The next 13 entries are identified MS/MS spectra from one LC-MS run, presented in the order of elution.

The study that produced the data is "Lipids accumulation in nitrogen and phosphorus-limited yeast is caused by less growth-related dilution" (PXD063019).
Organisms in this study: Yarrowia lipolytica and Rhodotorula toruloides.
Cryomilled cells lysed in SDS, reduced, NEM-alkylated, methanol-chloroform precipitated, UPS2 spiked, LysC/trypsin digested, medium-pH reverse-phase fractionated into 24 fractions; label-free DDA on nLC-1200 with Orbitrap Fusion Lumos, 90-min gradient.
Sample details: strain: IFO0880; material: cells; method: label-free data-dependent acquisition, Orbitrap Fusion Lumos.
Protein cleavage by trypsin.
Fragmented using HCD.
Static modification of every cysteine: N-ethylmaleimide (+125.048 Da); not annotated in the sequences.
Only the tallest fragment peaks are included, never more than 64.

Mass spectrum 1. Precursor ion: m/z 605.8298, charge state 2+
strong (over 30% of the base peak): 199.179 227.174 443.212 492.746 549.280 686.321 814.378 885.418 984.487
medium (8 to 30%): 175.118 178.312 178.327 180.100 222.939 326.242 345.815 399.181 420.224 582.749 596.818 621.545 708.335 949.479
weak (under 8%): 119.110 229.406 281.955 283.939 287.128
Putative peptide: LLVAQHESSAR
How sure: 99%
Modifications: none | Calculated monoisotopic mass: 1209.6466 Da | Matched intensity: 82%
Annotated peaks: y1 +R at 175.118 | y4 +SSA at 420.224 | y6 +HE at 686.321 | y7 +Q at 814.378 | y8 +A at 885.418 | y8 2+ at 443.212 | y9 +V at 984.487 | y9 2+ at 492.746 | y10 2+ +L at 549.280 | b2 +LL at 227.174 | b3 +V at 326.242 | y7-NH3 2+ at 399.181 | a2 at 199.179 | precursor-H2O 2+ at 596.818

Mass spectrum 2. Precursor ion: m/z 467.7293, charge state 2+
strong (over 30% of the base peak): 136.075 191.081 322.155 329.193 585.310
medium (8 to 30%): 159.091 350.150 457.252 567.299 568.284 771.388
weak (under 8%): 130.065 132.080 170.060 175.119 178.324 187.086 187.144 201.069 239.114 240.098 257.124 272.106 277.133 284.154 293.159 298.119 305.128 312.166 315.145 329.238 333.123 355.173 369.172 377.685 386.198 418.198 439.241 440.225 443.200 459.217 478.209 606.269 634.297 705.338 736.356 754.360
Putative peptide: YWQQPGR
How sure: 99%
Modifications: none | Calculated monoisotopic mass: 933.4457 Da | Matched intensity: 77%
Annotated peaks: y1 +R at 175.119 | y3 +PG at 329.193 | y4 +Q at 457.252 | y5 +Q at 585.310 | y5 2+ at 293.159 | y6 +W at 771.388 | y6 2+ at 386.198 | b2 +YW at 350.150 | b3 +Q at 478.209 | b4 +Q at 606.269 | y3-NH3 at 312.166 | y4-H2O at 439.241 | y4-NH3 at 440.225 | y5-NH3 at 568.284 | y6-NH3 at 754.360 | y6-NH3 2+ at 377.685 | a2 at 322.155 | precursor-NH3 2+ at 459.217 | int. QQ at 257.124 | int. WQ at 315.145 | int. WQQ at 443.200 | imm. Y at 136.075 | imm. W at 159.091

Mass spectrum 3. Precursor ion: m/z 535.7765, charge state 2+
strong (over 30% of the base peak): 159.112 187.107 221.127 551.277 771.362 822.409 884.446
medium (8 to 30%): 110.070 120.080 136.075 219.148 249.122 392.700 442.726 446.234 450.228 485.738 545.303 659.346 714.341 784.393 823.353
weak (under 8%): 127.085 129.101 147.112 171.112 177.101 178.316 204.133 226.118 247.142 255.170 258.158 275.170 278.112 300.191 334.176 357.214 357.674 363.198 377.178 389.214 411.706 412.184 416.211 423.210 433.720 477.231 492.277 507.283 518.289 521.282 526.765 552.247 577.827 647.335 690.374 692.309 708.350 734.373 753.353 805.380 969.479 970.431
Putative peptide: SVLGYTSSTR
How sure: 99%
Modifications: none | Calculated monoisotopic mass: 1069.5404 Da | Matched intensity: 51%
Annotated peaks: y3 +STR at 363.198 | y4 +S at 450.228 | y5 +T at 551.277 | y6 +Y at 714.341 | y6 2+ at 357.674 | y7 +G at 771.362 | y8 +L at 884.446 | y8 2+ at 442.726 | b2 +SV at 187.107 | b3 +L at 300.191 | b4 +G at 357.214 | b7 +YTS at 708.350 | y2-H2O at 258.158 | y7-H2O at 753.353 | y7-H2O 2+ at 377.178 | y8-H2O 2+ at 433.720 | a2 at 159.112 | int. LG at 171.112 | int. LGY at 334.176 | imm. Y at 136.075

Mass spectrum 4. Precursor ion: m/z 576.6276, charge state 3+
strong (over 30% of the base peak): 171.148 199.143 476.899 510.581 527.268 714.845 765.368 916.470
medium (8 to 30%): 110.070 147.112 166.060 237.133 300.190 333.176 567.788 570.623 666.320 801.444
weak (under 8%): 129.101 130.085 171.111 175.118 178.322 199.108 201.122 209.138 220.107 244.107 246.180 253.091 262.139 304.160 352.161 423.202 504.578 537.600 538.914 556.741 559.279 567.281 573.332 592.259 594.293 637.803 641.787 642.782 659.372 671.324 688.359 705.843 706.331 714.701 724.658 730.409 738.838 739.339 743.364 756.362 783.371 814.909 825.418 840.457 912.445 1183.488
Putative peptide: VVTPGSFQSHDGQAAVK
How sure: 99%
Modifications: none | Calculated monoisotopic mass: 1726.8638 Da | Matched intensity: 59%
Annotated peaks: y1 +K at 147.112 | y2 +V at 246.180 | y6 at 573.332 | y8 +HD at 825.418 | y9 +S at 912.445 | y11 2+ +FQ at 594.293 | y12 2+ +S at 637.803 | y13 2+ +G at 666.320 | y14 2+ +P at 714.845 | y14 3+ at 476.899 | y15 2+ +T at 765.368 | y15 3+ at 510.581 | y16 2+ +V at 814.909 | b2 +VV at 199.143 | b3 +T at 300.190 | b7 at 688.359 | b14 2+ at 706.331 | y1-H2O at 129.101 | y1-NH3 at 130.085 | y7-NH3 at 671.324 | y14-H2O 2+ at 705.843 | y15-H2O 2+ at 756.362 | a2 at 171.148 | precursor-H2O 3+ at 570.623 | int. AV at 171.111 | int. TP at 199.108 | int. VT at 201.122 | int. HD at 253.091 | imm. H at 110.070

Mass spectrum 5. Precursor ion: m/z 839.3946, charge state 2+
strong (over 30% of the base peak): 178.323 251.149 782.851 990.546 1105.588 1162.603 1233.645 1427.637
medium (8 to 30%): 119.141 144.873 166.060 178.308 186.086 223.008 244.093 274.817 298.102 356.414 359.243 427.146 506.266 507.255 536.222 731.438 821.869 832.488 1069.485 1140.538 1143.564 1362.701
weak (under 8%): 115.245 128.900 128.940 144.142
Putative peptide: IHGETAGYNDISSWK
How sure: 90%
Modifications: none | Calculated monoisotopic mass: 1676.7794 Da | Matched intensity: 27%
Annotated peaks: y4 at 507.255 | y9 at 1069.485 | y10 +A at 1140.538 | y13 +GET at 1427.637 | y14 2+ +H at 782.851 | b2 +IH at 251.149

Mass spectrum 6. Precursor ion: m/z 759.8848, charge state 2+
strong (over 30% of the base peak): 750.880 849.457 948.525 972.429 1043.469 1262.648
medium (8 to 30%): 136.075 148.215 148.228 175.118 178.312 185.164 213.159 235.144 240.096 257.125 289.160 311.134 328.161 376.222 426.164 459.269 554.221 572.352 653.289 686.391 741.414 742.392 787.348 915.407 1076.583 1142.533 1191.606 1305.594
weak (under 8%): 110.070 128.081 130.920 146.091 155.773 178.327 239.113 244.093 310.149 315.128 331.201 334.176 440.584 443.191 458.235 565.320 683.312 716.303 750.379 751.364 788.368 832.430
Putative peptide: QQADQVYNLGINR
How sure: 99%
Modifications: none | Calculated monoisotopic mass: 1517.7587 Da | Matched intensity: 61%
Annotated peaks: y1 +R at 175.118 | y2 +N at 289.160 | y4 +GI at 459.269 | y5 +L at 572.352 | y6 +N at 686.391 | y7 +Y at 849.457 | y8 +V at 948.525 | y9 +Q at 1076.583 | y10 +D at 1191.606 | y11 +A at 1262.648 | b2 +QQ at 257.125 | b3 +A at 328.161 | b4 +D at 443.191 | y7-NH3 at 832.430 | b2-H2O at 239.113 | b2-NH3 at 240.096 | b3-H2O at 310.149 | b3-NH3 at 311.134 | b4-NH3 at 426.164 | b5-NH3 at 554.221 | b6-NH3 at 653.289 | b9-NH3 at 1043.469 | precursor-H2O 2+ at 750.880 | precursor-NH3 2+ at 751.364 | int. DQ at 244.093 | int. QAD at 315.128 | imm. Y at 136.075

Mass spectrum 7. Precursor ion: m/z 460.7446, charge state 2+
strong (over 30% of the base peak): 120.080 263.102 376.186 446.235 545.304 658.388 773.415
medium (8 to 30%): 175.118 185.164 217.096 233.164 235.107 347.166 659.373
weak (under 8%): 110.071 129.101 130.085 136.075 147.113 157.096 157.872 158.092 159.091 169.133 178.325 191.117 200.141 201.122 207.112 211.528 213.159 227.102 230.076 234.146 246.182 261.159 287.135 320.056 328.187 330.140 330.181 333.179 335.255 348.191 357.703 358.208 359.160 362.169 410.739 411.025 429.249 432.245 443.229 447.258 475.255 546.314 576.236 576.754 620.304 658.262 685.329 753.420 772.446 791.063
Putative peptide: FDLVVGDR
How sure: 99%
Modifications: none | Calculated monoisotopic mass: 919.4763 Da | Matched intensity: 78%
Annotated peaks: y1 +R at 175.118 | y3 +GD at 347.166 | y4 +V at 446.235 | y5 +V at 545.304 | y6 +L at 658.388 | y7 +D at 773.415 | b2 +FD at 263.102 | b3 +L at 376.186 | b4 +V at 475.255 | y1-NH3 at 158.092 | y3-NH3 at 330.140 | a2 at 235.107 | a3 at 348.191 | a4 at 447.258 | int. VG-CO at 129.101 | int. VG at 157.096 | int. LV-CO at 185.164 | int. LV at 213.159 | int. DLV at 328.187 | imm. F at 120.080

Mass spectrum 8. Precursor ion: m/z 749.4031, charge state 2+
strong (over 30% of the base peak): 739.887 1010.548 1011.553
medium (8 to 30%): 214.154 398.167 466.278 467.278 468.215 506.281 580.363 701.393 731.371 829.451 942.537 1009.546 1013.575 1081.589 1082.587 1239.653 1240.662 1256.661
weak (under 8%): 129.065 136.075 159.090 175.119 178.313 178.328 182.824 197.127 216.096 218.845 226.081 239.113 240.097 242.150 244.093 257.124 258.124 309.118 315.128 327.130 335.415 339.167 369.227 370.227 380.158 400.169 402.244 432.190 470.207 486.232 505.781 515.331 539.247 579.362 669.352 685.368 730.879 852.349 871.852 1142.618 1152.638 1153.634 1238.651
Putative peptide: QLNEALQGELGVAR
How sure: 99%
Modifications: none | Calculated monoisotopic mass: 1496.7947 Da | Matched intensity: 26%
Annotated peaks: y1 +R at 175.119 | y4 +GVA at 402.244 | y5 +L at 515.331 | y7 +GE at 701.393 | y8 +Q at 829.451 | y9 +L at 942.537 | y10 +A at 1013.575 | y11 +E at 1142.618 | y12 +N at 1256.661 | y13 2+ +L at 685.368 | b2 +QL at 242.150 | b6 at 669.352 | y12-H2O at 1238.651 | b3-NH3 at 339.167 | b4-NH3 at 468.215 | b5-NH3 at 539.247 | a2 at 214.154 | int. NEA at 315.128
Likely co-fragmented peptide: QQSAAPAFDLPPPR [z=2] - b2 at 257.124 | y3 at 369.227 | y4 at 466.278 | b5 at 486.232 | y5 at 579.362 | y9 at 1009.546

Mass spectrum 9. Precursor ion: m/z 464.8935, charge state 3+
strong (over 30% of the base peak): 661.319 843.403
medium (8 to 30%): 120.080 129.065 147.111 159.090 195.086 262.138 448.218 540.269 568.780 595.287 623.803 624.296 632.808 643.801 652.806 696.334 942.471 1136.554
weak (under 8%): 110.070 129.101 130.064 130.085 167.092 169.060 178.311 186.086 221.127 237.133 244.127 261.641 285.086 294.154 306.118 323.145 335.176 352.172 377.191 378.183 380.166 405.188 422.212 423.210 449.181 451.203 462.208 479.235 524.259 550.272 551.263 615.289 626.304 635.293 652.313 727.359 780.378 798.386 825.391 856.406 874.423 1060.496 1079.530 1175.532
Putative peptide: AGQGHVFTFWDK
How sure: 99%
Modifications: none | Calculated monoisotopic mass: 1391.6622 Da | Matched intensity: 84%
Annotated peaks: y1 +K at 147.111 | y2 +D at 262.138 | y3 +W at 448.218 | y4 +F at 595.287 | y5 +T at 696.334 | y6 +F at 843.403 | y7 +V at 942.471 | y8 +H at 1079.530 | y8 2+ at 540.269 | y9 +G at 1136.554 | y9 2+ at 568.780 | y10 2+ +Q at 632.808 | y11 2+ +G at 661.319 | b2 +AG at 129.065 | b5 +QGH at 451.203 | b6 +V at 550.272 | b8 +FT at 798.386 | y1-H2O at 129.101 | y1-NH3 at 130.085 | y2-H2O at 244.127 | y6-H2O at 825.391 | y10-H2O 2+ at 623.803 | y10-NH3 2+ at 624.296 | y11-H2O 2+ at 652.313 | y11-NH3 2+ at 652.806 | b8-H2O at 780.378 | a5 at 423.210 | int. GH-CO at 167.092 | int. GQ at 186.086 | int. GH at 195.086 | int. HV at 237.133 | int. GHV at 294.154 | int. QGH at 323.145 | int. GQGH at 380.166 | int. QGHV at 422.212 | int. FWD at 449.181 | imm. H at 110.070 | imm. F at 120.080 | imm. W at 159.090

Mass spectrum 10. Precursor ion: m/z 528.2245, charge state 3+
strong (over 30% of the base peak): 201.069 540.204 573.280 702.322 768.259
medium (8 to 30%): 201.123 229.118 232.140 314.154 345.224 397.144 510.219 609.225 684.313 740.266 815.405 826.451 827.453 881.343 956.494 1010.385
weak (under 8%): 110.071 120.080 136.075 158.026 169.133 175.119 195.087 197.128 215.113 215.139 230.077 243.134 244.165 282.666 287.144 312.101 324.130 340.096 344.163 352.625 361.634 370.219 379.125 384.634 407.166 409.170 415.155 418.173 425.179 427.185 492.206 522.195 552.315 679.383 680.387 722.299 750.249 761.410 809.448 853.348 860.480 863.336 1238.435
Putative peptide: HGETDCLECIGR
How sure: 99%
Modifications: only the fixed ones | Calculated monoisotopic mass: 1581.6552 Da | Matched intensity: 66%
Annotated peaks: y1 +R at 175.119 | y2 +G at 232.140 | y3 +I at 345.224 | y4 +C at 573.280 | y4 2+ at 287.144 | y5 +E at 702.322 | y6 +L at 815.405 | b2 +HG at 195.087 | b3 +E at 324.130 | b4 +T at 425.179 | b5 +D at 540.204 | b6 +C at 768.259 | b6 2+ at 384.634 | b7 +L at 881.343 | b8 +E at 1010.385 | b9 +C at 1238.435 | y2-NH3 at 215.113 | y5-H2O at 684.313 | b4-H2O at 407.166 | b5-H2O at 522.195 | b6-H2O at 750.249 | b7-H2O at 863.336 | a6 at 740.266 | a7 at 853.348 | int. LE-CO at 215.139 | int. LE at 243.134 | imm. H at 110.071

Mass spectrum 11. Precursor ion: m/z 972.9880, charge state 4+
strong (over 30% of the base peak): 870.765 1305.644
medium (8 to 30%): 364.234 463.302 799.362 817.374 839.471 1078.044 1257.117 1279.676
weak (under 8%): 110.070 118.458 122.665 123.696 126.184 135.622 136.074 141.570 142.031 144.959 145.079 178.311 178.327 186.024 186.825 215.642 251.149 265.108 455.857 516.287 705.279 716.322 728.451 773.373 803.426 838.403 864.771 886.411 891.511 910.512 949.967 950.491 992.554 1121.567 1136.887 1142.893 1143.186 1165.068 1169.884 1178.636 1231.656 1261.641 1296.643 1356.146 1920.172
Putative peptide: LHLVPPAYTGETPPSSSPSTTYLSSSPSHAPAPGSALAR
How sure: 90%
Modifications: none | Calculated monoisotopic mass: 3887.9330 Da | Matched intensity: 78%
Annotated peaks: y4 2+ at 215.642 | y9 at 839.471 | y10 +A at 910.512 | y13 +PSH at 1231.656 | y17 2+ at 803.426 | y22 2+ at 1078.044 | y23 2+ +S at 1121.567 | y24 2+ +S at 1165.068 | y26 2+ +PS at 1257.117 | y26 3+ at 838.403 | y27 2+ +P at 1305.644 | y27 3+ at 870.765 | y28 2+ +T at 1356.146 | y35 3+ at 1142.893 | b2 +LH at 251.149 | b3 +L at 364.234 | b4 +V at 463.302 | b7 +PPA at 728.451 | b8 +Y at 891.511 | b9 +T at 992.554 | b11 +GE at 1178.636 | b12 +T at 1279.676 | y27-H2O 2+ at 1296.643 | b10-H2O 2+ at 516.287 | b12-H2O at 1261.641 | imm. H at 110.070 | imm. Y at 136.074

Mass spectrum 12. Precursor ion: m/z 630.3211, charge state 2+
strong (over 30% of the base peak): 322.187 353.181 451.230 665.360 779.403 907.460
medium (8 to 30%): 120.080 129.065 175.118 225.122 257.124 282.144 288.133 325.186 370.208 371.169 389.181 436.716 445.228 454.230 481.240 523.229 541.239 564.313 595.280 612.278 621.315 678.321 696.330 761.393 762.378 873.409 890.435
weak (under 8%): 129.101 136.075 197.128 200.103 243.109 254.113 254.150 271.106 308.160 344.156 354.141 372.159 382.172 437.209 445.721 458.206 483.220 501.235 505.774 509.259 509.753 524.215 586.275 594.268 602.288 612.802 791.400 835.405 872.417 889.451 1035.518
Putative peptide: [-17.0265]-QIGAQNTLEFR
How sure: 99%
Modifications: cyclisation to pyroglutamate on the N-terminus | Calculated monoisotopic mass: 1258.6306 Da | Matched intensity: 78%
Annotated peaks: y1 +R at 175.118 | y2 +F at 322.187 | y3 +E at 451.230 | y4 +L at 564.313 | y5 +T at 665.360 | y6 +N at 779.403 | y7 +Q at 907.460 | y7 2+ at 454.230 | y9 +GA at 1035.518 | b2 +[-17.0265]-QI at 225.122 | b3 +G at 282.144 | b4 +A at 353.181 | b5 +Q at 481.240 | b6 +N at 595.280 | b7 +T at 696.330 | y6-H2O at 761.393 | y6-NH3 at 762.378 | y7-H2O at 889.451 | y7-NH3 at 890.435 | y7-H2O 2+ at 445.228 | y7-NH3 2+ at 445.721 | y9-H2O 2+ at 509.259 | y9-NH3 2+ at 509.753 | b7-H2O at 678.321 | b8-H2O at 791.400 | a2 at 197.128 | a3 at 254.150 | a4 at 325.186 | precursor-H2O 2+ at 621.315 | int. GA at 129.065 | int. AQ at 200.103 | int. QN at 243.109 | int. GAQ at 257.124 | int. QNT at 344.156 | int. IGAQ at 370.208 | int. GAQN at 371.169 | imm. F at 120.080

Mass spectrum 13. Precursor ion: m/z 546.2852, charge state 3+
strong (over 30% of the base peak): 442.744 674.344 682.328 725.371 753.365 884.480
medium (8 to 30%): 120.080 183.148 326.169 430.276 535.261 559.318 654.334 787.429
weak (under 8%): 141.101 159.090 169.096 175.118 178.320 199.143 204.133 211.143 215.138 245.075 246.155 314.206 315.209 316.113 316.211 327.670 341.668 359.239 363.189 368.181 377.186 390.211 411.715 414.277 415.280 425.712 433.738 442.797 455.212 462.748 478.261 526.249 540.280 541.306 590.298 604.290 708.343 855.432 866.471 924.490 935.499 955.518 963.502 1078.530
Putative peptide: RYGTGFAPLDEALAR
How sure: 99%
Modifications: none | Calculated monoisotopic mass: 1635.8369 Da | Matched intensity: 92%
Annotated peaks: y1 +R at 175.118 | y2 +A at 246.155 | y3 +L at 359.239 | y4 +A at 430.276 | y5 +E at 559.318 | y6 +D at 674.344 | y7 +L at 787.429 | y8 +P at 884.480 | y8 2+ at 442.744 | y9 +A at 955.518 | y9 2+ at 478.261 | b5 at 535.261 | b6 +F at 682.328 | b6 2+ at 341.668 | b7 +A at 753.365 | b8 2+ +P at 425.712 | b9 +L at 963.502 | b10 +D at 1078.530 | b11 2+ +E at 604.290 | y5-H2O at 541.306 | y8-H2O at 866.471 | y8-H2O 2+ at 433.738 | b7-H2O 2+ at 368.181 | a6 at 654.334 | a7 at 725.371 | precursor-H2O 3+ at 540.280 | int. AP-CO at 141.101 | int. AP at 169.096 | int. PL-CO at 183.148 | int. PL at 211.143 | int. DE at 245.075 | int. DEA at 316.113 | int. PLD at 326.169 | int. PLDE at 455.212 | int. PLDEA at 526.249 | imm. F at 120.080